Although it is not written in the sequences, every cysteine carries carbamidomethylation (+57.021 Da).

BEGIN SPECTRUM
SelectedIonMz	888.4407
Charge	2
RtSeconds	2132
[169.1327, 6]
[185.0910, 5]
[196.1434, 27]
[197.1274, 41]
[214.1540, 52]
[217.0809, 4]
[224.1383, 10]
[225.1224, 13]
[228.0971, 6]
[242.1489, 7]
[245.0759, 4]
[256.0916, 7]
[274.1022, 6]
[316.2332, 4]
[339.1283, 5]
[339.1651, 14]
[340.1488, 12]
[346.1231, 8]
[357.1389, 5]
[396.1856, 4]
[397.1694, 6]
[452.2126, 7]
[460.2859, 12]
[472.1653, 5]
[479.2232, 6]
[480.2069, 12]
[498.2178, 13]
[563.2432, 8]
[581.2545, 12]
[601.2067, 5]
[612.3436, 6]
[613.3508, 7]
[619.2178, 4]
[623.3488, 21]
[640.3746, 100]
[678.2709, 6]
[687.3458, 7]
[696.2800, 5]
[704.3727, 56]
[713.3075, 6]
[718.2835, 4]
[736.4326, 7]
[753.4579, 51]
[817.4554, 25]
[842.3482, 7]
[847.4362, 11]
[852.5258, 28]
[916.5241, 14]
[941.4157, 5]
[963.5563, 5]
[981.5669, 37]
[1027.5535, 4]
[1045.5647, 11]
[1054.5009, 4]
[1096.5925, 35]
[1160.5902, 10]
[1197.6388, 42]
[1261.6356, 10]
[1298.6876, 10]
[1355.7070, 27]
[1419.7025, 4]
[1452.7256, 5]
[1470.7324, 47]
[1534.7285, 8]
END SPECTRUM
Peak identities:
316.2332 y2 +IR(+28.03)
460.2859 y4 +GS
704.3727 y6 +PM(+15.99)
817.4554 y7 +L
916.5241 y8 +V
1045.5647 y9 +E
1160.5902 y10 +D
1261.6356 y11 +T
1419.7025 y13 +GT
1534.7285 y14 +D
242.1489 b2 +QI
640.3746 y6-CH4SO
687.3458 y6-NH3
753.4579 y7-CH4SO
852.5258 y8-CH4SO
981.5669 y9-CH4SO
1027.5535 y9-H2O
1096.5925 y10-CH4SO
1197.6388 y11-CH4SO
1298.6876 y12-CH4SO
1355.7070 y13-CH4SO
1470.7324 y14-CH4SO
224.1383 b2-H2O
225.1224 b2-NH3
339.1651 b3-H2O
340.1488 b3-NH3
396.1856 b4-H2O
397.1694 b4-NH3
498.2178 b5-NH3
713.3075 b7-H2O
842.3482 b8-H2O
941.4157 b9-H2O
1054.5009 b10-H2O
214.1540 a2
256.0916 internal-DGT-H2O
274.1022 internal-DGT
346.1231 internal-TDE
Best match: QIDGTTDEVLPM(+15.99)GSIR(+28.03) (prob. 0.85); alternatively none of these (prob. 0.15)
Elemental formula: C74H126N20O28S | Precursor error: -5.8 ppm | Backbone bonds with an ion: 10 of 15 | Species: Flavobacterium johnsoniae | Observed mass: 1774.867 Da

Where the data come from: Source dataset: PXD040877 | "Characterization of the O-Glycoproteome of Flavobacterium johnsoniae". Biological source: Flavobacterium johnsoniae UW101. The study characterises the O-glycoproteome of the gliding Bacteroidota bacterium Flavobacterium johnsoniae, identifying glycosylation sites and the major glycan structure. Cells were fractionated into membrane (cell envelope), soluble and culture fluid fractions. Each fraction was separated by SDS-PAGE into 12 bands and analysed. Conditions of this sample: strain: UW101; material: soluble fraction; extract: SDS-PAGE gel bands, trypsin digest. Enzymatic digestion was performed using trypsin. Data were collected on Orbitrap Fusion Lumos.